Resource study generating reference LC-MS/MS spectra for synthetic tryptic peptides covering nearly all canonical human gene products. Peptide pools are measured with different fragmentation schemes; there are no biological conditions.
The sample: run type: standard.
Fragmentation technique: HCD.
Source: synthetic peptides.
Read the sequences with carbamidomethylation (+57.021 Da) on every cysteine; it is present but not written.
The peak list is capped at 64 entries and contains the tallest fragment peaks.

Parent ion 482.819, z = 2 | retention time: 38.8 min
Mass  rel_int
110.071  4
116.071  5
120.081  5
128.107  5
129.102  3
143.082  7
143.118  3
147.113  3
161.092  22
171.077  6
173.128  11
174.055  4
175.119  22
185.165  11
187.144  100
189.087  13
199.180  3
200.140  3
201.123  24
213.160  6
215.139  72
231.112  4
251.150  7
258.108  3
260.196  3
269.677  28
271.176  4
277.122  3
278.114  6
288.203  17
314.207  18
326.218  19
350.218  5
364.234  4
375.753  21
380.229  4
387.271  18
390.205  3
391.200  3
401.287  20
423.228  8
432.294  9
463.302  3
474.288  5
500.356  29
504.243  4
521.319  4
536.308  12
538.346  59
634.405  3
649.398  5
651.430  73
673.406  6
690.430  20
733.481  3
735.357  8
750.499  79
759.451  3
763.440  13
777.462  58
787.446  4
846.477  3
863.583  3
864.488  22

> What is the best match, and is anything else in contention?
#1 TLVLHLLR (99%)

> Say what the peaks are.
110.071 = immonium H | 175.119 = y1 | 185.165 = internal LV-28 | 187.144 = a2 | 213.160 = internal LV | 215.139 = b2 | 251.150 = internal LH | 269.677 = y4(2+) | 271.176 = y2-17 | 288.203 = y2 | 314.207 = b3 | 326.218 = y5(2+) | 350.218 = internal VLH | 364.234 = internal LHL | 375.753 = y6(2+) | 401.287 = y3 | 432.294 = y7(2+) | 463.302 = internal LVLH | 521.319 = y4-17 | 538.346 = y4 | 634.405 = y5-17 | 651.430 = y5 | 750.499 = y6 | 863.583 = y7